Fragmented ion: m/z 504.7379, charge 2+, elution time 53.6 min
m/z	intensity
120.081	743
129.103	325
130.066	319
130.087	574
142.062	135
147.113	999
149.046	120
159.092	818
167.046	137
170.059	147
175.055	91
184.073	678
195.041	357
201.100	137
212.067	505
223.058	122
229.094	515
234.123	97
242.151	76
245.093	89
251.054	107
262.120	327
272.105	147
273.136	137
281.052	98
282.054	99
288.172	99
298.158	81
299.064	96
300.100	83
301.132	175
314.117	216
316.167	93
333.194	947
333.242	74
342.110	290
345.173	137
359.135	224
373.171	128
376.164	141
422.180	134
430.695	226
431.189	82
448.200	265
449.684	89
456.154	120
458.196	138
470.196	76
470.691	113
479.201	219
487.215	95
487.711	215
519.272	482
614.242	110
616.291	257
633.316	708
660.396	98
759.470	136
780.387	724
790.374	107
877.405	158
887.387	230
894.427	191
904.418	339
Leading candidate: NNFNWWK (0.99)
Modified residues: none | Chemical formula: C49H61N13O11 | Monoisotopic mass: 1007.4613 Da | Error: -0.1 ppm | Intensity explained: 60% | Bond coverage: 6 of 6 | Source protein: Tyrosine--tRNA ligase, mitochondrial (MSY1, P48527) | Residues: 190-196 | Observed mass: 1007.461 Da | Residues the ladder does not order: none
Annotated peaks:
mz,ion
120.08,F immonium
129.10,y1-H2O
130.09,y1-NH3
147.11,y1
159.09,W immonium
201.10,a2
212.07,b2-NH3
229.09,b2
234.12,internal NF-CO
262.12,internal NF
273.14,internal NW-CO
301.13,internal NW
316.17,y2-NH3
333.19,y2
359.14,b3-NH3
376.16,b3
448.20,internal FNW
487.22,internal NWW
519.27,y3
616.29,y4-NH3
633.32,y4
780.39,y5
877.41,y6-NH3
894.43,y6

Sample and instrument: The origin of the sample is Saccharomyces cerevisiae. Conditions of this sample: material: mitochondria; method: Orbitrap Exploris 480, DDA positive mode. Protease used: trypsin.